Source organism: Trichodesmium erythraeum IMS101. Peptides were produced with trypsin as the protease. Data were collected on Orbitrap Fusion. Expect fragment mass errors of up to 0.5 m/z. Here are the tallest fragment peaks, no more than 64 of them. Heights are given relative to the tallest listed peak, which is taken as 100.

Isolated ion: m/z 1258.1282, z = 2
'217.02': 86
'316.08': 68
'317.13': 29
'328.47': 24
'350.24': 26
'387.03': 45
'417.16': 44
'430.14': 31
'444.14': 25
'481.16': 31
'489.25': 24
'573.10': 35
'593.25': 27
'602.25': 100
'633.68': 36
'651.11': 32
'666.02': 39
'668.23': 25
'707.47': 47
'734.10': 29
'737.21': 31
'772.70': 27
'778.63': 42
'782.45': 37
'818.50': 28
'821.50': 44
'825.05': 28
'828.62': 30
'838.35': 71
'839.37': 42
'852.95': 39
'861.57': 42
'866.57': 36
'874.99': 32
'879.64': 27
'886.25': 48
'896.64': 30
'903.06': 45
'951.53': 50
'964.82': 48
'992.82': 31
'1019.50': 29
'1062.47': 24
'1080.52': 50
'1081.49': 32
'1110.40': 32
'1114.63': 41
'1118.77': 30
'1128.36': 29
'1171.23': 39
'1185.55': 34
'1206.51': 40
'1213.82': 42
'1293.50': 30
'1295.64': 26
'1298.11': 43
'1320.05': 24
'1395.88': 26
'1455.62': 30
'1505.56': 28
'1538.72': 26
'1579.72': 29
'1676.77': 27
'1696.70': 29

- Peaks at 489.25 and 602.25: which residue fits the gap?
  For a gap of 113.00, the match is leucine or isoleucine (L/I), with residue mass 113.08.

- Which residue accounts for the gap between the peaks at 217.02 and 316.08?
  With a residue mass of 99.07, valine (V) matches the gap of 99.06.

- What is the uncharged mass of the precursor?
  Take the m/z, subtract 1.00728, multiply what remains by 2, and you get 2514.242 Da.

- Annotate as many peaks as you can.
  y4 489.25
y5 +L 602.25
y7 +HV 838.35
y8 +I 951.53
y9 +E 1080.52
y11 +NV 1293.50
y14 +GQT 1579.72
b2 +SE 217.02
b3 +V 316.08
b6 +FST 651.11
b22++ 1171.23
y9-H2O 1062.47
y15-H2O 1676.77
y7 isotope 839.37
y9 isotope 1081.49

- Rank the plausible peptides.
  SEVFSTAVDGQTNVEIHVLQGER [very strong]

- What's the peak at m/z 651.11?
  The peak at m/z 651.11 is b6: the first 6 residues (SEVFST), charge 1+.

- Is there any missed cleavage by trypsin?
  There are none.

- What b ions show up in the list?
  b2, b3, b6 and b22.

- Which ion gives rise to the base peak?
  The m/z 602.25 peak is y5, meaning the last 5 residues (LQGER), charge 1+.